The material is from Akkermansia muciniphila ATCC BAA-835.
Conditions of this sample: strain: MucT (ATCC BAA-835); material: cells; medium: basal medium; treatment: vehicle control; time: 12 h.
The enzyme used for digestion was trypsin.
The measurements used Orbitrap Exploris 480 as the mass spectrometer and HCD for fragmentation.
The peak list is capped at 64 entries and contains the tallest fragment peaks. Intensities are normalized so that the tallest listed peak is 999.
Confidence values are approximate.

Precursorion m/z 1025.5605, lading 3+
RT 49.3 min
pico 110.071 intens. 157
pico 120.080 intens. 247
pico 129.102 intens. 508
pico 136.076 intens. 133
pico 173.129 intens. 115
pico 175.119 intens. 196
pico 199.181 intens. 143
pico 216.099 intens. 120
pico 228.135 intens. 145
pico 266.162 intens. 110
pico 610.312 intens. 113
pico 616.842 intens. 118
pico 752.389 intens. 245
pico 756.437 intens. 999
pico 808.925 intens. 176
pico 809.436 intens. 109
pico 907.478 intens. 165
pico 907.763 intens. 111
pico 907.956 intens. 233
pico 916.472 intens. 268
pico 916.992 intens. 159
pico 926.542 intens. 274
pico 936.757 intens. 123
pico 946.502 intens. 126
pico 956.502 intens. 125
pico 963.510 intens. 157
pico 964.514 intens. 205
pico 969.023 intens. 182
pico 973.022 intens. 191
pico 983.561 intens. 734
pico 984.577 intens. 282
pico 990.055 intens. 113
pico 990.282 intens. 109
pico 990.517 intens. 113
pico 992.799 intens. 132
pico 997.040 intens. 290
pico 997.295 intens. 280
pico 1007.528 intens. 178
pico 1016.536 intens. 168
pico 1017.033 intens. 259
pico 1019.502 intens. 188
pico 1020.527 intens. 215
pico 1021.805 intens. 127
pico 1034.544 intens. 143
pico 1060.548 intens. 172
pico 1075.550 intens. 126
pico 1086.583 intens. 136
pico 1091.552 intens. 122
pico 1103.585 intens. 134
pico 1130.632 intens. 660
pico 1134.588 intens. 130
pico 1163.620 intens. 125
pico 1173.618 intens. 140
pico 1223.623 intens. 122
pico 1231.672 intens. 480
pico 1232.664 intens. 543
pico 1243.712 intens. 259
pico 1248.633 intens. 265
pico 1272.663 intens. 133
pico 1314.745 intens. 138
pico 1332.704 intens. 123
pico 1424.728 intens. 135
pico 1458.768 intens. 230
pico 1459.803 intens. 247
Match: HKPNMELIAQGIGNIGSALFGGIPATGAIAR
Conf.: secure, 99%
Other contenders: nothing close
Mods: none; Mass error: +3.3 ppm; From protein: Sulfate transporter (Amuc_0840, B2UQD8); Location: 277-307; Organism: Akkermansia muciniphila; Measured neutral mass: 3073.660 Da
Ions assigned: y1 (175.12) | y8 (756.44) | y10 (926.54) | y11 (983.56) | y12 (1130.63) | y13 (1243.71) | y14 (1314.75) | b2 (266.16) | b8 (963.51) | b9 (1034.54) | b11^2 (610.31) | b12 (1332.70) | b14^2 (752.39) | b15^2 (808.93) | b18^2 (916.47) | b19^2 (973.02) | b22^2 (1103.59) | b9-18 (1016.54) | b18-18^2 (907.48) | b18-17^2 (907.96) | b19-17^2 (964.51) | internal-GSA (216.10) | internal-NI (228.14) | imm. H (110.07) | imm. F (120.08)